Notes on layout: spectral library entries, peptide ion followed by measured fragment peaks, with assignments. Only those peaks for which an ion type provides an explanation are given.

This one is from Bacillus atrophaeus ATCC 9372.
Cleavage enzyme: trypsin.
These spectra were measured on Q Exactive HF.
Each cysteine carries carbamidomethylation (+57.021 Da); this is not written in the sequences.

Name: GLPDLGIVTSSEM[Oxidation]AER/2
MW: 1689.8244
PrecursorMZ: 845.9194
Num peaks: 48
143.117 102 a2
171.112 35 b2
175.119 106 y1
185.092 49 int PD-CO
213.087 521 int PD
284.196 61 int LGI
286.138 31 int DLG
304.158 29 y2
326.170 302 int LPD
355.195 31 a4
365.181 100 b4-H2O
371.229 30 int GIVT
375.196 39 y3
383.191 408 b4
458.232 27 y4-CH4SO
468.280 441 a5
478.264 41 b5-H2O
496.275 366 b5
522.232 60 y4
525.302 93 a6
535.288 36 b6-H2O
553.297 142 b6
595.341 121 int PDLGIV
638.388 107 a7
648.370 46 b7-H2O
651.270 49 y5
654.828 23 y12++
666.378 66 b7
674.307 31 y6-CH4SO
728.864 80 y14-CH4SO++
738.310 138 y6
751.858 47 y14-H2O++
752.361 52 y14-H2O++ iso1
760.865 326 y14++
817.403 20 y15++
825.337 291 y7
862.387 299 y8-CH4SO
908.371 29 y8-H2O
926.385 815 y8
961.455 458 y9-CH4SO
1025.455 999 y9
1074.546 115 y10-CH4SO
1131.561 404 y11-CH4SO
1138.535 202 y10
1195.560 646 y11
1308.641 119 y12
1423.683 77 y13
1520.708 63 y14
Est. probability: 0.99

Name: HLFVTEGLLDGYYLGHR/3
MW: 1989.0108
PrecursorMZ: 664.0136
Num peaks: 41
143.118 94 int GL-CO
171.113 50 int GL
173.129 37 int VT-CO
175.118 186 y1
183.114 38 int VT-H2O
187.072 39 int EG
195.088 83 int GH
201.124 72 int VT
223.155 250 a2
229.119 52 int LD
251.150 279 b2
286.140 65 int LDG
288.118 47 int TEG
290.666 47 b5-H2O++
295.152 51 y2-NH3
323.179 39 y5++
342.202 52 int LLD
355.189 216 b6-H2O++
369.198 291 y3
380.209 114 b3-H2O
392.703 66 b7++
398.222 135 b3
433.219 54 y7++
482.283 341 y4
497.286 152 b4
580.325 116 b5-H2O
598.335 88 b5
645.344 548 y5
709.365 150 b6-H2O
727.372 78 b6
756.399 47 a7
784.398 745 b7
808.411 225 y6
865.431 667 y7
879.473 52 b8-H2O
897.483 515 b8
962.438 70 y8-H2O
980.458 999 y8
1093.539 366 y9
1182.620 133 b11
1392.678 50 y12
Est. probability: 0.99

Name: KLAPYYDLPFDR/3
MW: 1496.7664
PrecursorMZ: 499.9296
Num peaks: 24
112.088 28 imm R-NH3
120.081 222 imm F
136.075 583 imm Y
175.118 381 y1
201.123 95 int DL-CO
229.118 35 int DL
233.129 45 int PY-CO
261.123 112 int PY
263.103 30 int FD
267.636 337 y4++
273.119 38 y2-NH3
279.098 84 int YD
290.144 33 y2
295.212 45 b3-H2O
313.223 124 b3
424.186 47 int PYY
437.213 227 y3
534.266 999 y4
539.212 264 int PYYD
573.339 221 b5
647.350 128 y5
736.396 44 b6
762.379 91 y6
851.428 434 b7
Est. probability: 0.99